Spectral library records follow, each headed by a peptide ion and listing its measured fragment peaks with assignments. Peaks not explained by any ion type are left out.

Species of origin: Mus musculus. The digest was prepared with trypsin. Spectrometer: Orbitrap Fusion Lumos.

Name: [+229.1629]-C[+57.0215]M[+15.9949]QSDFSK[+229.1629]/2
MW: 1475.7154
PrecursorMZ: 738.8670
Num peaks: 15
230.170 999 cleaved tag
362.206 178 a1+
376.276 263 y1+
390.201 264 b1+
463.308 210 y2+
473.239 69 b2-CH4SO+
601.297 81 b3-CH4SO+
610.376 302 y3+
688.329 87 b4-CH4SO+
706.867 678 precursor-CH4SO++
725.403 82 y4+
803.355 326 b5-CH4SO+
812.433 99 y5+
950.426 86 b6-CH4SO+
1023.525 65 y7-CH4SO+
Estimated confidence: 99%